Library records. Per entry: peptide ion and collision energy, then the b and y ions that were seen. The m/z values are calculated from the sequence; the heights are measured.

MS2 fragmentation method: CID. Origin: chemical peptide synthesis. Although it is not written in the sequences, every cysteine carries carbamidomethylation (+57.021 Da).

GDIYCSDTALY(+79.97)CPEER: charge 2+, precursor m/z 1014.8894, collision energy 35
304.1616|1.0 "y2"
449.2031|2.0 "b4"
530.2569|31.0 "y4"
559.2228|1.0 "y8^2"
609.2337|8.0 "b5"
609.7466|1.0 "y9^2"
667.2601|2.0 "y10^2"
690.2875|100.0 "y5"
696.2657|5.0 "b6"
710.7762|2.0 "y11^2"
790.7915|5.0 "y12^2"
811.2927|13.0 "b7"
872.3231|16.0 "y13^2"
912.3404|17.0 "b8"
928.8652|4.0 "y14^2"
933.3172|82.0 "y6"
983.3775|55.0 "b9"
986.3787|4.0 "y15^2"
1046.4012|61.0 "y7"
1096.4615|33.0 "b10"
1117.4384|32.0 "y8"
1218.4861|23.0 "y9"
1333.5131|12.0 "y10"
1339.4912|60.0 "b11"
1420.5450|22.0 "y11"
1499.5219|16.0 "b12"
1580.5757|10.0 "y12"
1725.6172|3.0 "b14"
1854.6598|3.0 "b15"

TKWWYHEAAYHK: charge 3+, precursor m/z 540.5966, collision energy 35
230.1499|20.0 "b2"
284.1717|1.0 "y2"
301.6579|2.0 "b4^2"
416.2292|9.0 "b3"
428.2090|6.0 "y7^2"
447.2350|4.0 "y3"
451.7190|15.0 "b6^2"
509.7407|9.0 "y8^2"
516.2404|20.0 "b7^2"
518.2722|6.0 "y4"
551.7589|4.0 "b8^2"
587.2775|4.0 "b9^2"
589.3093|10.0 "y5"
602.3085|15.0 "b4"
668.8091|2.0 "b10^2"
695.8200|100.0 "y10^2"
718.3519|10.0 "y6"
737.3386|36.0 "b11^2"
759.8675|2.0 "y11^2"
765.3719|3.0 "b5"
855.4108|4.0 "y7"
902.4308|2.0 "b6"
1018.4741|4.0 "y8"
1336.6110|1.0 "b10"

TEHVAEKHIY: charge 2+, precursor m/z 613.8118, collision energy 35
231.0975|2.0 "b2"
269.6346|1.0 "b5^2"
295.1652|6.0 "y2"
368.1565|16.0 "b3"
432.2242|11.0 "y3"
467.2249|19.0 "b4"
498.7667|55.0 "y8^2"
523.2749|100.0 "b9^2"
538.2620|6.0 "b5"
560.3191|11.0 "y4"
563.2880|2.0 "y9^2"
667.3046|13.0 "b6"
689.3617|5.0 "y5"
760.3988|20.0 "y6"
795.3995|6.0 "b7"
859.4672|13.0 "y7"
932.4584|2.0 "b8"
996.5261|2.0 "y8"

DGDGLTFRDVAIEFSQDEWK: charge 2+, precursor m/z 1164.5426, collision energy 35
462.2347|5.0 "y3"
559.2358|2.0 "b6"
577.2617|5.0 "y4"
705.3203|2.0 "y5"
792.3522|12.0 "y6"
811.8941|1.0 "y13^2"
812.3861|1.0 "b15^2"
862.4053|6.0 "b8"
876.4154|3.0 "b16^2"
885.4283|2.0 "y14^2"
933.9288|1.0 "b17^2"
935.9521|5.0 "y15^2"
939.4207|20.0 "y7"
977.4323|15.0 "b9"
992.4942|5.0 "y16^2"
998.4501|1.0 "b18^2"
1021.0049|100.0 "y17^2"
1068.4633|26.0 "y8"
1076.5007|9.0 "b10"
1078.5184|5.0 "y18^2"
1091.4899|7.0 "b19^2"
1107.0291|82.0 "y19^2"
1147.5378|44.0 "b11"
1181.5474|8.0 "y9"
1252.5845|9.0 "y10"
1260.6219|32.0 "b12"
1351.6528|9.0 "y11"
1389.6644|25.0 "b13"
1466.6798|3.0 "y12"
1536.7329|12.0 "b14"
1622.7809|2.0 "y13"
1623.7649|4.0 "b15"
1751.8235|7.0 "b16"
1866.8505|12.0 "b17"
1995.8931|10.0 "b18"

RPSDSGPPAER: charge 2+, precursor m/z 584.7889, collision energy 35
175.1190|7.0 "y1"
254.1611|3.0 "b2"
349.1668|2.0 "b7^2"
397.6932|4.0 "b8^2"
456.2201|92.0 "b4"
472.2514|9.0 "y4"
497.7331|2.0 "b10^2"
506.7383|5.0 "y10^2"
543.2521|3.0 "b5"
569.3042|5.0 "y5"
600.2736|4.0 "b6"
626.3256|4.0 "y6"
697.3264|3.0 "b7"
713.3577|100.0 "y7"
828.3846|2.0 "y8"
865.4163|7.0 "b9"
915.4166|2.0 "y9"
994.4589|25.0 "b10"
1012.4694|12.0 "y10"

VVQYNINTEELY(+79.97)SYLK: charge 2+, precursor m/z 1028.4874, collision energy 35
327.2027|7.0 "b3"
423.2602|3.0 "y3"
490.2660|8.0 "b4"
510.2922|16.0 "y4"
604.3090|9.0 "b5"
717.3930|33.0 "b6"
753.3219|27.0 "y5"
783.8580|2.0 "y12^2"
831.4359|7.0 "b7"
865.3896|7.0 "y13^2"
866.4059|17.0 "y6"
929.4189|21.0 "y14^2"
932.4836|10.0 "b8"
978.9532|9.0 "y15^2"
995.4485|8.0 "y7"
1061.5262|5.0 "b9"
1124.4911|15.0 "y8"
1190.5688|6.0 "b10"
1225.5388|31.0 "y9"
1303.6528|11.0 "b11"
1339.5818|100.0 "y10"
1452.6658|31.0 "y11"
1546.6825|8.0 "b12"
1566.7087|38.0 "y12"
1633.7146|2.0 "b13"
1729.7721|23.0 "y13"
1796.7778|3.0 "b14"
1909.8619|3.0 "b15"

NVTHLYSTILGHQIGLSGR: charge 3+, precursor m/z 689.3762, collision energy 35
214.1186|3.2 "b2"
245.1426|2.1 "y5^2"
315.1663|2.1 "b3"
319.1725|4.2 "y3"
432.2565|3.2 "y4"
434.2434|15.8 "y8^2"
452.2252|5.3 "b4"
458.7298|2.1 "b8^2"
462.7541|9.5 "y9^2"
489.2780|25.3 "y5"
515.2719|3.2 "b9^2"
519.2961|10.5 "y10^2"
565.3093|13.7 "b5"
571.8138|2.1 "b10^2"
575.8382|4.2 "y11^2"
600.3246|3.2 "b11^2"
602.3621|27.4 "y6"
626.3621|12.6 "y12^2"
668.8541|12.6 "b12^2"
669.8781|23.2 "y13^2"
728.3726|4.2 "b6"
730.4206|22.1 "y7"
732.8834|25.3 "b13^2"
751.4097|57.9 "y14^2"
789.4254|14.7 "b14^2"
807.9517|57.9 "y15^2"
815.4046|4.2 "b7"
817.9361|6.3 "b15^2"
867.4796|11.6 "y8"
874.4781|5.3 "b16^2"
876.4812|50.5 "y16^2"
916.4523|4.2 "b8"
917.9941|5.3 "b17^2"
924.5010|17.9 "y9"
927.0051|100.0 "y17^2"
946.5049|2.1 "b18^2"
1029.5364|5.3 "b9"
1037.5851|9.5 "y10"
1142.6205|4.2 "b10"
1150.6691|1.1 "y11"
1199.6418|5.3 "b11"
1338.7488|1.1 "y13"